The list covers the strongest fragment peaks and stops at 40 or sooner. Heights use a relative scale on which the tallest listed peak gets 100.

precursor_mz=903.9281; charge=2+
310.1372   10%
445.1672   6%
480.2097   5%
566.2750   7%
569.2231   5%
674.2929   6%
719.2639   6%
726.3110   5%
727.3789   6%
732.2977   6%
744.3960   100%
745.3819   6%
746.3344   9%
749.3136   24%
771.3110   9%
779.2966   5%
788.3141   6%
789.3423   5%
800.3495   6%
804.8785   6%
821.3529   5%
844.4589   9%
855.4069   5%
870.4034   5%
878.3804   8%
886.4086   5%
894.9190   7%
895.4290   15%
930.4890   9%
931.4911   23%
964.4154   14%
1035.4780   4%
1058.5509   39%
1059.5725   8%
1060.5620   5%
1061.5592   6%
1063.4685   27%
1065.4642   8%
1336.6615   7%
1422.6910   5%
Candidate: PTEGSNYGASVPSVENAK
How sure: strong
Competing matches: none found
Modifications: none | Elemental formula: C76H119N21O30 | Explained intensity: 62% | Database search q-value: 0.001 | Protein: glucan 1,3-beta-glucosidase (BOH78_2598, A0A099P0V1) | Protein positions: 235-252 | Organism: Pichia kudriavzevii | Residues whose order the peaks leave open: E3-G4, S5-Y7, G8-A9, P12-K18
Assigned peaks: 310.1372 is b3-H2O; 569.2231 is b6-NH3; 732.2977 is b7-NH3; 744.3960 is y7; 749.3136 is b7; 788.3141 is b8-H2O; 804.8785 is y16++; 855.4069 is y17++; 894.9190 is parent-H2O++; 895.4290 is parent-NH3++; 930.4890 is y9; 964.4154 is b10; 1035.4780 is a11; 1058.5509 is y11; 1063.4685 is b11; 1422.6910 is y14

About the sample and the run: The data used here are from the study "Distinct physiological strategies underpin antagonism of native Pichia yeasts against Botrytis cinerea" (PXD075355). The study's record names Pichia kudriavzevii and Pichia kluyveri. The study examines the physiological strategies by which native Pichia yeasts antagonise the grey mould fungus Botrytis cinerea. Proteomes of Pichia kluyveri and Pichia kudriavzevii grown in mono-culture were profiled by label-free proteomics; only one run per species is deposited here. Sample conditions: material: cells from culture; treatment: mono-culture. The peptides result from digestion with trypsin. Instrument: timsTOF Pro.